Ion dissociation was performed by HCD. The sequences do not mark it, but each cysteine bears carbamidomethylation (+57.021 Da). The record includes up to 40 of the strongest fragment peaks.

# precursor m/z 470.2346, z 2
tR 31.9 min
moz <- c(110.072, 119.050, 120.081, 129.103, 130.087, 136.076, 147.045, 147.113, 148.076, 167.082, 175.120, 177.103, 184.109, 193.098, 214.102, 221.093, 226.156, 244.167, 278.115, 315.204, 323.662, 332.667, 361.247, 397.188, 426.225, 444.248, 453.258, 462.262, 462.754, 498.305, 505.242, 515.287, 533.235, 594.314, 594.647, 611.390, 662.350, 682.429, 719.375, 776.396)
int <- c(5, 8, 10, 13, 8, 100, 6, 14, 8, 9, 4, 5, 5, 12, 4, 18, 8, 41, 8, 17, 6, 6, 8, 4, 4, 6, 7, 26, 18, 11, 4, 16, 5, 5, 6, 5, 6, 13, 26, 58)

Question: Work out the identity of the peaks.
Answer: imm(Y) = 136.076; y8 = 776.396; y2 = 244.167; y7 = 719.375; b2 = 221.093; y3 = 315.204; y5 = 515.287; y1 = 147.113; y1-H2O = 129.103; a2 = 193.098; imm(F) = 120.081; y1-NH3 = 130.087; b3 = 278.115; y2-H2O = 226.156; y6 = 662.350; y4 = 444.248

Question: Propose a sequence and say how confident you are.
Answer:
1. YGGFAEAPK (confidence 99%)